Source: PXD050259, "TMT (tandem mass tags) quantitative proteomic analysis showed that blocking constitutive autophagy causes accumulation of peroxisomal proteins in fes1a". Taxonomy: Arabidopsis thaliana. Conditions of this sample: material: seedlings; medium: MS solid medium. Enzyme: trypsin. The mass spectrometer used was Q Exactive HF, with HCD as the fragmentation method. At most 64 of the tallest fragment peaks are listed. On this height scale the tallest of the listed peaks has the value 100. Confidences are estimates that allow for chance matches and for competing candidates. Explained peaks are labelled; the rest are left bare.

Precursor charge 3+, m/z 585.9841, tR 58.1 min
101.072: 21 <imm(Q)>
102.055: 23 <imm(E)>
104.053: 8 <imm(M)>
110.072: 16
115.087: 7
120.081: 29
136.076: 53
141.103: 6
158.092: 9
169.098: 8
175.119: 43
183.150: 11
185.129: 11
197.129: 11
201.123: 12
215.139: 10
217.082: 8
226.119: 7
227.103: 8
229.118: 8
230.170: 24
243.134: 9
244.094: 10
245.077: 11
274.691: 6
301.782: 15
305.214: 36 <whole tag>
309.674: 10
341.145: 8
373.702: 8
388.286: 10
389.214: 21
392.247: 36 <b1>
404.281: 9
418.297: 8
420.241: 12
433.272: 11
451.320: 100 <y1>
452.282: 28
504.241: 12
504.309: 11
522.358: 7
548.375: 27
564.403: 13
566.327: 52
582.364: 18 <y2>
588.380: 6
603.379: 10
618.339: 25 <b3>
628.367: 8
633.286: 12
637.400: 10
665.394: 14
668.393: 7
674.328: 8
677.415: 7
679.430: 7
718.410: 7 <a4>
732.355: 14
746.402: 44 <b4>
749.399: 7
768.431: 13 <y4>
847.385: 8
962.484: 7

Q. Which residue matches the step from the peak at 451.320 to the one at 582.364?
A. Delta = 131.044; match: methionine (M) (residue mass 131.040).

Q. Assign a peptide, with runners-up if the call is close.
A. [+304.2071]-SPEQIEADMK[+304.2071] 0.99

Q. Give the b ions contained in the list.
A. b1, b3 and b4.